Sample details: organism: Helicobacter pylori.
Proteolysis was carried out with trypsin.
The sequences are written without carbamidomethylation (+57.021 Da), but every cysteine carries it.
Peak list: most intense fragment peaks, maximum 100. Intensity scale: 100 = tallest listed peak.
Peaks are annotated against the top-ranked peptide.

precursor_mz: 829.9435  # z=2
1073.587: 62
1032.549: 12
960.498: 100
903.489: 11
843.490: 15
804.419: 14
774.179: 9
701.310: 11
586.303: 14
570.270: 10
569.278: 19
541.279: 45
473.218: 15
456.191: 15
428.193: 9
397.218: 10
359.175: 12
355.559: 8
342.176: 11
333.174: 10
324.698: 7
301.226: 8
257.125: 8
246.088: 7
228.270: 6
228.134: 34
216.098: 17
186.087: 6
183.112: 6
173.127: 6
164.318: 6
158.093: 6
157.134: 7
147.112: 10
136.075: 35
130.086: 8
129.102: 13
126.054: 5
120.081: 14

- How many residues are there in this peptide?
  Length: 16 residues.

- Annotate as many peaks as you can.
    147.112 y1
  804.419 y7
  903.489 y8
  960.498 y9
  1073.587 y10
  228.134 b3
  342.176 b4
  473.218 b5
  586.303 b6
  129.102 y1-H2O
  130.086 y1-NH3
  456.191 b5-NH3
  569.278 b6-NH3
  246.088 int NM
  359.175 int LNM

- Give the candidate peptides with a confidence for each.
  GGLNMLLGVQTDEALK (99%)

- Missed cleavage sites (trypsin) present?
  None present.

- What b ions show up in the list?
  b3, b4, b5 and b6.

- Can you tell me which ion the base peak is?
  The peak at m/z 960.498 is y9: the last 9 residues (GVQTDEALK), charge 1+.

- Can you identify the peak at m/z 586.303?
  At m/z 586.303 the ion is b6, which denotes the first 6 residues (GGLNML), charge 1+.